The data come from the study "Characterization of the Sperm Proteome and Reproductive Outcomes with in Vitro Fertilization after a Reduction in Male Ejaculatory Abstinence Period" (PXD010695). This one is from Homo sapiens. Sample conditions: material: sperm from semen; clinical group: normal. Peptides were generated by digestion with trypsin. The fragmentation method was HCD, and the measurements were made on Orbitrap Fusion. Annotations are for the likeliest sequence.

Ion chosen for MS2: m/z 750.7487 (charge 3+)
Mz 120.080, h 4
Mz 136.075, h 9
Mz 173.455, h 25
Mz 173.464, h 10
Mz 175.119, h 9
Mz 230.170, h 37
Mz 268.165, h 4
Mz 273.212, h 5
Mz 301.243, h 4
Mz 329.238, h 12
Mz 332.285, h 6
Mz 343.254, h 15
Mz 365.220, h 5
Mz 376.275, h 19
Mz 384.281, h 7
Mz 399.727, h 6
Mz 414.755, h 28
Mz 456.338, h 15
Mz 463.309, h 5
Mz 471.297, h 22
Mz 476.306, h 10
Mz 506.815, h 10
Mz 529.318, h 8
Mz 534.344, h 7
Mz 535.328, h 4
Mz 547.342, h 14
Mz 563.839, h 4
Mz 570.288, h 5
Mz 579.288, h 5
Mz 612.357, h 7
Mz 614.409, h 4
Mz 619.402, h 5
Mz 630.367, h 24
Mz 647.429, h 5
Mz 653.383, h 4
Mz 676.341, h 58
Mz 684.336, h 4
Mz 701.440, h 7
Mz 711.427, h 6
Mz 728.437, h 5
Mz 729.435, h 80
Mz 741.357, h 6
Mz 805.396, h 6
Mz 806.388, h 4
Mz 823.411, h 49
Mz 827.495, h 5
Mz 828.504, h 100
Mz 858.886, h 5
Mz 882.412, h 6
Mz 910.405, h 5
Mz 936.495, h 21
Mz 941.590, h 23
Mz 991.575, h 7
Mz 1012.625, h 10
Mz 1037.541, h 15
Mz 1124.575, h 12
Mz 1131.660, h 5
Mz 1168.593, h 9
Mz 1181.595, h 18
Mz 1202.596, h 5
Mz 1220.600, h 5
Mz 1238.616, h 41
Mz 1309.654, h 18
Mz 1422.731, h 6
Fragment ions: 120.080 is imm. F, 175.119 is y1, 230.170 is intact tag, 343.254 is b1, 529.318 is b3, 579.288 is y5, 612.357 is b4-H2O, 630.367 is b4, 676.341 is y6, 701.440 is a5, 711.427 is b5-H2O, 729.435 is b5, 805.396 is y7-H2O, 806.388 is y7-NH3, 823.411 is y7, 828.504 is b6, 936.495 is y8, 941.590 is b7, 1012.625 is b8, 1037.541 is y9, 1124.575 is y10, 1181.595 is y11, 1220.600 is y12-H2O, 1238.616 is y12, 1309.654 is y13, 1422.731 is y14
Leading candidate: [+229.1629]-LADTVVLAGGSTLFPGFAER
Confidence: 0.99
Modified residues: a TMT 6/10/11-plex tag on the N-terminus
Chemical formula: C100[13C]4H165N24[15N]O30
Error: -0.7 ppm
Bond coverage: 15 of 19
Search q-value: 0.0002
Protein: Actin-like protein 10 (ACTL10, Q5JWF8)
Taxon: Homo sapiens